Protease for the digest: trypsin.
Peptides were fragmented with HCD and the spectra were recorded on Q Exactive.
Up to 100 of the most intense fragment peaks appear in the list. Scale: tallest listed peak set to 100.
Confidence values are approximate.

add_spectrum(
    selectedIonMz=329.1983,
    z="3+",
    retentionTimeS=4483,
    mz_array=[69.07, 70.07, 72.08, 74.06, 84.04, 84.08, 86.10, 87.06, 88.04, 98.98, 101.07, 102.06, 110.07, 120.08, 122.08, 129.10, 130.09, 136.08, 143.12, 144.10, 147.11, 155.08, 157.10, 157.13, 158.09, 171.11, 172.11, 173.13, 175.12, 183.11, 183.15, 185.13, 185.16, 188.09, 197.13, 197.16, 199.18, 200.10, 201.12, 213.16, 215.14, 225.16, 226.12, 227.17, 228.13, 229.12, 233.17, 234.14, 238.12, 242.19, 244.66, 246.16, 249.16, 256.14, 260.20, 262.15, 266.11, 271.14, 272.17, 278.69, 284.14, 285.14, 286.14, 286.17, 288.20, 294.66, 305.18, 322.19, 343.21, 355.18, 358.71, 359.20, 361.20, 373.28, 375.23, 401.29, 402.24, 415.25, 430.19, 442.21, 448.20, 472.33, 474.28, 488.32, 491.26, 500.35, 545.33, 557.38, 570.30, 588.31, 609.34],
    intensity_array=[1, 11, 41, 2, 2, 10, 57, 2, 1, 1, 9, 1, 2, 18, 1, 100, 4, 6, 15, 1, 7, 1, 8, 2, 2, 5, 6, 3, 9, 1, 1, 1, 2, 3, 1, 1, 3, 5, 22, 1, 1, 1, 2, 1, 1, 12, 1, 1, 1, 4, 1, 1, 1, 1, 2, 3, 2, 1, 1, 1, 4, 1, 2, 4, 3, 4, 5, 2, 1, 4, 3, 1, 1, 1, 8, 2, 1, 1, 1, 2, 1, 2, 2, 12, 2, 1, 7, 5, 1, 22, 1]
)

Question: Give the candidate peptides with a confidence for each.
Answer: GVLKPWASK 99%

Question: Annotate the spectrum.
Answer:
70.07 imm. P
72.08 imm. V
74.06 y1++
84.08 imm. K-NH3
86.10 imm. L/I
129.10 a2+
130.09 y1-NH3+
147.11 y1+
157.10 b2+
185.16 internal VL-CO
213.16 internal VL
234.14 y2+
242.19 a3+
256.14 internal PW-CO
284.14 internal PW
294.66 y5++
305.18 y3+
355.18 internal PWA
358.71 y6++
415.25 y7++
442.21 internal PWAS
491.26 y4+
570.30 y5-H2O+
588.31 y5+